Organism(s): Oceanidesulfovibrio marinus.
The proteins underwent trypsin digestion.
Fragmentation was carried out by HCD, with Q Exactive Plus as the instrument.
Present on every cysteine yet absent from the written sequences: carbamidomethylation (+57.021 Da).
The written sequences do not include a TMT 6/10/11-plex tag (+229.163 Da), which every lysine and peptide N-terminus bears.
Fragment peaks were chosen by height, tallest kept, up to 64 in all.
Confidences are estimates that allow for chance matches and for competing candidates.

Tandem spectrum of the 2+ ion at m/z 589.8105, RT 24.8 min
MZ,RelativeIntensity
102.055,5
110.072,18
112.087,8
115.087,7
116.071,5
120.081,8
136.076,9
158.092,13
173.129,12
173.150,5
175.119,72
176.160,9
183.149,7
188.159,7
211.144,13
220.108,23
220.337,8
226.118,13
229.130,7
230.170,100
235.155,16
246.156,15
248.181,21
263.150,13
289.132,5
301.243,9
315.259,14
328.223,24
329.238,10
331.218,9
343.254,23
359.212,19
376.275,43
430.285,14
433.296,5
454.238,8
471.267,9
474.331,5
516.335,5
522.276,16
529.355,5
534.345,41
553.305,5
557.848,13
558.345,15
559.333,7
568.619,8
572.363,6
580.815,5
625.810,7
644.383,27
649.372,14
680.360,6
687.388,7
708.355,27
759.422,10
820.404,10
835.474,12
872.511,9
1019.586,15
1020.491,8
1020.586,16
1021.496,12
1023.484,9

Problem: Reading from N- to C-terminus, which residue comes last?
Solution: Arginine, written R.

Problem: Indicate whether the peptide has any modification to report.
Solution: No.

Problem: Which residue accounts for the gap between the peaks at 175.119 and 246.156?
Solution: The residue matching the gap of 71.037 is alanine (A), residue mass 71.037.

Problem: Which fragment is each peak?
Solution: 175.119 -> y1, 246.156 -> y2, 471.267 -> y4, 820.404 -> y6, 359.212 -> b1, 522.276 -> b2, 708.355 -> b3, 158.092 -> y1-NH3, 229.130 -> y2-NH3, 454.238 -> y4-NH3, 331.218 -> a1, 680.360 -> a3, 102.055 -> immonium E, 112.087 -> immonium R-NH3, 136.076 -> immonium Y, 230.170 -> intact tag

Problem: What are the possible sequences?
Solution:
1. EYWPQAR (0.99)

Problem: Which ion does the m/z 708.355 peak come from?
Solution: Identity of m/z 708.355: b3 - the first 3 residues (EYW), charge 1+.

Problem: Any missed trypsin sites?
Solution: Zero missed sites.

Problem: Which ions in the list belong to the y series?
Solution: y1, y2, y4 and y6.

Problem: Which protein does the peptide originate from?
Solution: Ribose 1,5-bisphosphate phosphokinase PhnN (phnN, A0ABX6NBG2), residues 102 to 108.